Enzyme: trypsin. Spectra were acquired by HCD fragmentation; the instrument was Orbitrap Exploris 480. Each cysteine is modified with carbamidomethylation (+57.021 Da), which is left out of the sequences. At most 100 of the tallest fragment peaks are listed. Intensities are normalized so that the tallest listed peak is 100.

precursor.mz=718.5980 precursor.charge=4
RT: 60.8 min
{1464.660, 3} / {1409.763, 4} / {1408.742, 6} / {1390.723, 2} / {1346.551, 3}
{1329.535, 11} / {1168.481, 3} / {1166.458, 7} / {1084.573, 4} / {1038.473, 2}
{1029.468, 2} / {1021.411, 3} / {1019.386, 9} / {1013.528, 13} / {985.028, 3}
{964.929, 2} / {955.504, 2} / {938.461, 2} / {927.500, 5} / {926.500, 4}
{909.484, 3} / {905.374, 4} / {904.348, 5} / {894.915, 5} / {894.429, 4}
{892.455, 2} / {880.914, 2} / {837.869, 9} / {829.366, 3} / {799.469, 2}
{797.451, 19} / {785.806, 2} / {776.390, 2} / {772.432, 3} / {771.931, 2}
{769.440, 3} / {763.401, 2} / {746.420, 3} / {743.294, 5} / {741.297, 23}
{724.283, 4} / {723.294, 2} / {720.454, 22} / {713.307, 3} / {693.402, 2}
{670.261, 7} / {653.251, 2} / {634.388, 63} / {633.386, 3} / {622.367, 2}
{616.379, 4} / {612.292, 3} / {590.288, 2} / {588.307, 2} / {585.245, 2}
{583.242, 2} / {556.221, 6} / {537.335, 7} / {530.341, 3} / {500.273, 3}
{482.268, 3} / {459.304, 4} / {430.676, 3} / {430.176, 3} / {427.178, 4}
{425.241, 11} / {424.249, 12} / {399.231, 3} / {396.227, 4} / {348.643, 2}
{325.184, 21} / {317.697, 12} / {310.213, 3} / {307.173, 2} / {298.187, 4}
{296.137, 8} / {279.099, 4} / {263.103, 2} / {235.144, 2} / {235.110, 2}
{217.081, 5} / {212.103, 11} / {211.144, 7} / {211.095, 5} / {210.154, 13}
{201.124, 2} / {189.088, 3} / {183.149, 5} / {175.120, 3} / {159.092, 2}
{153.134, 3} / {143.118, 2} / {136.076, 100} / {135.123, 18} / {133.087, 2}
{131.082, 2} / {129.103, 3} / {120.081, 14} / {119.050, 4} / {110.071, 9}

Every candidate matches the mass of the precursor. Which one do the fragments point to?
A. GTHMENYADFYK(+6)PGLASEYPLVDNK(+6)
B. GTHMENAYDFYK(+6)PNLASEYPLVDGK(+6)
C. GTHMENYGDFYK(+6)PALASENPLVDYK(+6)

Candidate B: GTHMENAYDFYK(+6)PNLASEYPLVDGK(+6). Matched b and y fragment ions: 11 for A, 25 for B and 5 for C.

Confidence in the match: almost certain
Annotated peaks: y1 (153.134), y2 (210.154), y3 (325.184), y4 (424.249), y5 (537.335), y6 (634.388), y6^2 (317.697), y7 (797.451), y7^2 (399.231), y8 (926.500), y9 (1013.528), y10 (1084.573), y13 (1408.742), y14^2 (771.931), b3 (296.137), b4 (427.178), b5 (556.221), b6 (670.261), b7 (741.297), b8 (904.348), b9 (1019.386), b10 (1166.458), b11 (1329.535), b14^2 (837.869), b15^2 (894.429), y1-H2O (135.123), y3-H2O (307.173), y6-H2O (616.379), y13-H2O (1390.723), b7-H2O (723.294), b7-NH3 (724.283), b14-NH3^2 (829.366), b17-NH3^2 (964.929), b18-NH3^2 (1029.468), a2 (131.082), a7 (713.307), internal PL-CO (183.149), internal SE-CO (189.088), internal PL (211.144), internal PN (212.103), internal SE (217.081), internal AY (235.110), internal DF (263.103), internal YD (279.099), internal YK(+6) (298.187), internal PLV (310.213), internal PNLA (396.227), internal PLVD (425.241), internal K(+6)PNL (459.304), immonium H (110.071), immonium F (120.081), immonium Y (136.076), y14^2 iso1 (772.432)